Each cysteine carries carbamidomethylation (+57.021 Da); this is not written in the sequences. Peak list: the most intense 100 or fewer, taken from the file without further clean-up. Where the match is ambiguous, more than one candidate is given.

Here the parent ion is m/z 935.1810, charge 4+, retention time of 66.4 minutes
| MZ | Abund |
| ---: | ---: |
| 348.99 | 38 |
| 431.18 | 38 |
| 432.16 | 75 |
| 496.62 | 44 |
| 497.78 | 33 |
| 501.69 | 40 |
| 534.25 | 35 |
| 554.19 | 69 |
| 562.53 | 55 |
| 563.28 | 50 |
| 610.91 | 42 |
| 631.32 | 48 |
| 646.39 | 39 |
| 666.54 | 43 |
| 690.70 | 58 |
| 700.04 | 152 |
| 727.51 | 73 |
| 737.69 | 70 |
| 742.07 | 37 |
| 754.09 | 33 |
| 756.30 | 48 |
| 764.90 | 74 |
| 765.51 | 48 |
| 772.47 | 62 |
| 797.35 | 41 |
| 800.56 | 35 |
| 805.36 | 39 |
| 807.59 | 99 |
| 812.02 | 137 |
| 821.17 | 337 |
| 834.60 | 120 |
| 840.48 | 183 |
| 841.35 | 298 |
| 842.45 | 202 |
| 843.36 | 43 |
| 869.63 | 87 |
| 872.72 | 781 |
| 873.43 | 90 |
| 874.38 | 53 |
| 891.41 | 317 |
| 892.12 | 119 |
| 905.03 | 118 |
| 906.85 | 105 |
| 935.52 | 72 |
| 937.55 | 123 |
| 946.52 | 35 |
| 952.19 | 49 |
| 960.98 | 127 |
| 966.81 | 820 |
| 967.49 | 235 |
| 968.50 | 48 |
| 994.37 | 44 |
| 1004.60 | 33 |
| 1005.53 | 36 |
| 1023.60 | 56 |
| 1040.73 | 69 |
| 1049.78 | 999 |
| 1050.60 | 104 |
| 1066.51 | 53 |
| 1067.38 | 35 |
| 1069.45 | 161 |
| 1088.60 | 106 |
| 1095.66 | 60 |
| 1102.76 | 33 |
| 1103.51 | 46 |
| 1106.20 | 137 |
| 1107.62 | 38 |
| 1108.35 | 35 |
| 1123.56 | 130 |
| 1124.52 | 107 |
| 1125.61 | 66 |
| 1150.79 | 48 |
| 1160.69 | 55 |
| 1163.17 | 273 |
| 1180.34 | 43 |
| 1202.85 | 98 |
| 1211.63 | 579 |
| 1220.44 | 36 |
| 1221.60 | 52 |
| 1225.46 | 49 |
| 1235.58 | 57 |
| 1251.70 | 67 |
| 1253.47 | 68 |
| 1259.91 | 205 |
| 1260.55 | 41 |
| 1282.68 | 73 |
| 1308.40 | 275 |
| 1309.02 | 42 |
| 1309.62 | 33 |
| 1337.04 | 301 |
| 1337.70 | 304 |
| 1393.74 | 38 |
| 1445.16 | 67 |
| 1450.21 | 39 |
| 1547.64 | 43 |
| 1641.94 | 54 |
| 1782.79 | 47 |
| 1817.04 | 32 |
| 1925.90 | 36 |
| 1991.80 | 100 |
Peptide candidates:
1. DHSHGPPLPQGPPPLLPMSCSSCQHATFGTN(+0.98)GAQR	0.85
2. DHSHGPPLPQGPPPLLPMSCSSCQHATFGTNGAQ(+0.98)R	0.10
Modifications: deamidation on N31
Molecular formula: C158H241N49O51S3
Calculated mass: 3736.6933 Da
Explained intensity: 53%
Protein's organism: Homo sapiens
Order not fixed by the main ion series: D1-G5, P7-L8, P9-Q10, P13-L15, M18-S19, C20-C23, T27-N31, G32-R35
Assignments (first sequence):
431.18,y4+
534.25,b5+
610.91,b12++
631.32,b6+
700.04,y19+++ or b20-H2O+++
812.02,y15++ or b16-H2O++
821.17,b16++
840.48,y23+++
841.35,b8+
842.45,b8+ isotope
869.63,b17++
872.72,y24+++
891.41,y25+++
892.12,y16++
966.81,y27+++
1005.53,y10-H2O+
1023.60,y10+
1049.78,y19++ or b20-H2O++
1066.51,b10+
1067.38,b10+ isotope
1106.20,y20++
1123.56,b11+
1124.52,b11+ isotope
1160.69,y11+
1220.44,b12+
1225.46,b23++
1259.91,y23++
1308.40,y24++
1337.04,y25++
1393.74,b26++
1782.79,y16+

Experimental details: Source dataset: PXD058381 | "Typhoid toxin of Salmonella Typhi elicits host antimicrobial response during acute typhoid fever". The specimen is from Homo sapiens. Recorded for this sample: material: blood plasma, immunodepleted of 14 abundant proteins. Protein cleavage by trypsin. The mass spectrometer used was LTQ Orbitrap Elite, with CID as the fragmentation method. Expect fragment mass errors of up to 0.5 m/z.